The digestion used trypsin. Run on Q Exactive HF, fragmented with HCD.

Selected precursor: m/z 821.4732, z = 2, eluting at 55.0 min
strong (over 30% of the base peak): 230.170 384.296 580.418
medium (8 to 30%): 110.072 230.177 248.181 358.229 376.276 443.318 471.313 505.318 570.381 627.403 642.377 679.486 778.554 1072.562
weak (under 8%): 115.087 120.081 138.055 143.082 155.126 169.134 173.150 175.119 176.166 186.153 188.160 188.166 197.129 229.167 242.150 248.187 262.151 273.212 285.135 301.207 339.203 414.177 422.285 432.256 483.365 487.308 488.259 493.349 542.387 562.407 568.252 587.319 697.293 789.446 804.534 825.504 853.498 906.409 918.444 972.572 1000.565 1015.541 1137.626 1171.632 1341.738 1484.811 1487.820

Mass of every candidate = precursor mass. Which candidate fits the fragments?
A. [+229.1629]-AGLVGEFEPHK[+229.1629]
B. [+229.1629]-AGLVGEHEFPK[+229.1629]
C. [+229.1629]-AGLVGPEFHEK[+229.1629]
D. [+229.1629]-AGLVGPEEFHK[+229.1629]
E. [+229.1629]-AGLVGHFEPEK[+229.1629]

Answer C: [+229.1629]-AGLVGPEFHEK[+229.1629].

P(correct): 99%
Peak assignments:
ion	m/z
tag ion	230.170
b3	471.313
b2	358.229
a3	443.318
y1	376.276
b4	570.381
y2	505.318
y7	1072.562
y3	642.377
immonium H	110.072
b5	627.403
b7	853.498
b1	301.207
y4	789.446
a1	273.212
a4	542.387
y6	1015.541
a7	825.504
b8	1000.565
y8	1171.632
a8	972.572
b9	1137.626
y2-H2O	487.308
y10	1341.738
int EFH	414.177
immonium F	120.081